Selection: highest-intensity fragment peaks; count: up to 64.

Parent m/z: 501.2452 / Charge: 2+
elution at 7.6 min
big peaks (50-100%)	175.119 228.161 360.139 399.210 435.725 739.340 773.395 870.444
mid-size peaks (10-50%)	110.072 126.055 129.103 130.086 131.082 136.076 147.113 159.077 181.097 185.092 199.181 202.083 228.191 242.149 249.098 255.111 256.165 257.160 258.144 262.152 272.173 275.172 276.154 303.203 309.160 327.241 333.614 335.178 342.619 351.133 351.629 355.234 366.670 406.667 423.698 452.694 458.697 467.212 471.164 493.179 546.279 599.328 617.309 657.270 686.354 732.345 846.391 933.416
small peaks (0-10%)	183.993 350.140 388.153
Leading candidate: MPSSTVSHR
How sure: 99%
Monoisotopic mass: 1000.4760 Da
Precursor mass error: -0.2 ppm
Cleavages seen: 6 of 8
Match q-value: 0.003
Protein match: Maestro heat like repeat family member 2B (MROH2B, F7AX38)
Location: 1174-1182
Observed mass: 1000.476 Da
Stretches of unproven order: T5-V6, S7-H8
Marked peaks: 175.119 = y1; 399.210 = y3; 599.328 = y5; 686.354 = y6; 773.395 = y7; 870.444 = y8; 435.725 = y8++; 110.072 = imm(H)

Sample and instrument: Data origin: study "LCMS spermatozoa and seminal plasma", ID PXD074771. Origin (species): Equus caballus. Sample details: material: spermatozoa (semen pellet). Digestion: trypsin. Run on Q Exactive HF, fragmented with HCD.